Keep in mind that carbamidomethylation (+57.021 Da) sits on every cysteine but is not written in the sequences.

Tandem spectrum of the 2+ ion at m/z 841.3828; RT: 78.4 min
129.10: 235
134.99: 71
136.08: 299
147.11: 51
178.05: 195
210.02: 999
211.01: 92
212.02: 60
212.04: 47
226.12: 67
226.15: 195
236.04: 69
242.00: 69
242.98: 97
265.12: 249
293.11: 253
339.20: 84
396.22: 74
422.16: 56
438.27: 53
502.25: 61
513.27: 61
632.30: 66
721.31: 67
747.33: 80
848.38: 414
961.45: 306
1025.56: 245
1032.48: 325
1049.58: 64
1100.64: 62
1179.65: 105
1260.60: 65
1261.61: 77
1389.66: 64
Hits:
  YEEDLALTDDQNQK: high
Calculated mass: 1680.7479 Da
Share of listed intensity explained: 48%
Bonds covered: 8 of 13
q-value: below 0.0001
Stretches of unproven order: Y1-E2, D4-L5, D10-Q13
Fragment matches:
ion	m/z
y1-H2O	129.10
imm. Y	136.08
y1	147.11
a2	265.12
b2	293.11
b3	422.16
y5	632.30
b6	721.31
y6	747.33
y7	848.38
y8	961.45
y9	1032.48
y11	1260.60
y11 isotope	1261.61
y12	1389.66

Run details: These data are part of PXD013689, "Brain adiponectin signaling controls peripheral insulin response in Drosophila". Organism: Drosophila melanogaster. Sample details: material: whole larvae lysate; extract: anti-Myc immunoprecipitation. The protein sample was treated with trypsin for digestion. Instrument = Q Exactive.